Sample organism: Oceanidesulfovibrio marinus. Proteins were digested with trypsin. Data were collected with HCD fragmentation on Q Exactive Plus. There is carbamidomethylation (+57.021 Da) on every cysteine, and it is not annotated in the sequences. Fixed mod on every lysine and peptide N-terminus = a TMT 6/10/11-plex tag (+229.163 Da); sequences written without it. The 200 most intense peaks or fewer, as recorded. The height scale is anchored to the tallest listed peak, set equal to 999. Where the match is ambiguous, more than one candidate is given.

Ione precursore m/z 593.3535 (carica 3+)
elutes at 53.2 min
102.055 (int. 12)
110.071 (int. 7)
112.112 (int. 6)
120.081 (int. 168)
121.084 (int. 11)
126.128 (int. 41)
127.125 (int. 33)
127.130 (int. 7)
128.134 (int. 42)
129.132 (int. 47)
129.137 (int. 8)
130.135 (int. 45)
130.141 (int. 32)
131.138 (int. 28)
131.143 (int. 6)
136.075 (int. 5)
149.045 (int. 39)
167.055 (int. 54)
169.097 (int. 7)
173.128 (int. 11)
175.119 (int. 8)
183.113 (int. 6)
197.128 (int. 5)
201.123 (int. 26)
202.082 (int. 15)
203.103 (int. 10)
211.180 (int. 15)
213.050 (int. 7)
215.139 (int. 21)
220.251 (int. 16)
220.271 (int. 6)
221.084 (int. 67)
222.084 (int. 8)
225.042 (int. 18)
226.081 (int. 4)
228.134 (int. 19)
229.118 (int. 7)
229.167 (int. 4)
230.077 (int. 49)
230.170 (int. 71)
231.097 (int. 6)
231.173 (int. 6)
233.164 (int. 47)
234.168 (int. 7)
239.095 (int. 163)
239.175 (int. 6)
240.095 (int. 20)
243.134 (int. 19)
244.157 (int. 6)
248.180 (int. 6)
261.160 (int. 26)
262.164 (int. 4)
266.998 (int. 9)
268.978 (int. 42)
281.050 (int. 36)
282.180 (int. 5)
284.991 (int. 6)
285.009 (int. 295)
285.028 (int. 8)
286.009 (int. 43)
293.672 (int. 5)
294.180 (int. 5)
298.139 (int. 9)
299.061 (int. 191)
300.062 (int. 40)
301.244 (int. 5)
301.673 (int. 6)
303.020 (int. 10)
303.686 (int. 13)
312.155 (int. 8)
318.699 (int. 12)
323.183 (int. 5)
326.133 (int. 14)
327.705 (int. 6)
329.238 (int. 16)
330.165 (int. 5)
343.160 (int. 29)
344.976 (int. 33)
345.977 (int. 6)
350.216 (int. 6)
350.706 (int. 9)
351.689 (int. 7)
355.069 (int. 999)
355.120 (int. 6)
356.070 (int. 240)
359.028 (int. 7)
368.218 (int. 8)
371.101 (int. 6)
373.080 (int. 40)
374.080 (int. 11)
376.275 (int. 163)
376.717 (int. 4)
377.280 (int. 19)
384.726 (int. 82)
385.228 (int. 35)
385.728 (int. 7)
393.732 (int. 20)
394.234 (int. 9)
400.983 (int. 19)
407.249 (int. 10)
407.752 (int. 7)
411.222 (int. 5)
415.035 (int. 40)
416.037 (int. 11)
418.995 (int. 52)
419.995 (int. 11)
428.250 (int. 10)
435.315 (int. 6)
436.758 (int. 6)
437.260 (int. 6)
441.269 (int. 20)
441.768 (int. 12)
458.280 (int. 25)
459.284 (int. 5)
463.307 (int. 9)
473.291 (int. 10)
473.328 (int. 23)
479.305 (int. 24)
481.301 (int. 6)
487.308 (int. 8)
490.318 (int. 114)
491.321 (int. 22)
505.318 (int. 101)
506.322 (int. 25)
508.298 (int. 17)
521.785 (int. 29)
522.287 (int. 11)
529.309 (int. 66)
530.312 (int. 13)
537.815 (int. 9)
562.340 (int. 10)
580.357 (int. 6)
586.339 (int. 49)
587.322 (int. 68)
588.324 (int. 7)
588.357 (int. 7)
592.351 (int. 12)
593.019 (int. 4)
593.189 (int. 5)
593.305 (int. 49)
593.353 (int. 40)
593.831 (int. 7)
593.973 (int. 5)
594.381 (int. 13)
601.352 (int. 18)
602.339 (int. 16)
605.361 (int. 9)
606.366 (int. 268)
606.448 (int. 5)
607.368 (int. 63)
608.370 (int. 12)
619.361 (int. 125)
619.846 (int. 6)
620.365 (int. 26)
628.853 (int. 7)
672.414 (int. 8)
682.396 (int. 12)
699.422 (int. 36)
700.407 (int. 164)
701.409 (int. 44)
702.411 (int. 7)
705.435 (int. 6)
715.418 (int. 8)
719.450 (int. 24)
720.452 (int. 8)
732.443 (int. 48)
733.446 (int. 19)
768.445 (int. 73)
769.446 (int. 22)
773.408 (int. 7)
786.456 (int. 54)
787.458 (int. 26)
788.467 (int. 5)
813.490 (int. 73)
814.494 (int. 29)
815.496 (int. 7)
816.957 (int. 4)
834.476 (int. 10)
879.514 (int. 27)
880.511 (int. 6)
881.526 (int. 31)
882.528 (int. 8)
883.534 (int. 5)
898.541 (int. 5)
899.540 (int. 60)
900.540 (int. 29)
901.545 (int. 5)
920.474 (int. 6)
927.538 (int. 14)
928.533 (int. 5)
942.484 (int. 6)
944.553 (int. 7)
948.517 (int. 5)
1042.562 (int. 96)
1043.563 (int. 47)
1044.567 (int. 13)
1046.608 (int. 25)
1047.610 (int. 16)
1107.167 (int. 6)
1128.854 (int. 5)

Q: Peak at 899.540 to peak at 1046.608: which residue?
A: With a residue mass of 147.068, phenylalanine (F) matches the gap of 147.068.

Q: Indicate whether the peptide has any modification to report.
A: No, none.

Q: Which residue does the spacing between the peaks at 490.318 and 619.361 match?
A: They sit 129.043 apart, and that matches glutamate (E) (residue mass 129.043).

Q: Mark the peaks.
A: y1 +K (376.275) | y2 +N (490.318) | y3 +E (619.361) | y4 +L (732.443) | y5 +F (879.514) | b1 +V (329.238) | b2 +E (458.280) | b3 +Q (586.339) | b4 +I (699.422) | b5 +S (786.456) | b6 +I (899.540) | b7 +F (1046.608) | y2-NH3 (473.291) | y3-H2O (601.352) | y3-NH3 (602.339) | y3-NH3²⁺ (301.673) | y4-NH3 (715.418) | b4-NH3 (682.396) | b5-H2O (768.445) | b6-H2O (881.526) | a1 (301.244) | prec³⁺ (593.353) | immonium E (102.055) | immonium F (120.081) | intact tag (230.170) | tag reporter (126.128) | tag reporter (127.125) | tag reporter (127.130) | tag reporter (128.134) | tag reporter (129.132) | tag reporter (129.137) | tag reporter (130.135) | tag reporter (130.141) | tag reporter (131.138) | tag reporter (131.143) | immonium F isotope (121.084) | intact tag isotope (231.173) | y1 isotope (377.280) | b2 isotope (459.284) | y2 isotope (491.321) | y3 isotope (620.365) | y4 isotope (733.446) | b5-H2O isotope (769.446) | b5 isotope (787.458) | b5 2nd isotope (788.467) | y5 isotope (880.511) | b6-H2O isotope (882.528) | b6-H2O 2nd isotope (883.534) | b6 isotope (900.540) | b6 2nd isotope (901.545) | b7 isotope (1047.610)

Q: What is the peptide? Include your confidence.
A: VEQISIFLENK
Confidence: very strong

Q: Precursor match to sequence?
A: Theoretical m/z 593.3537; mass error -0.3 ppm.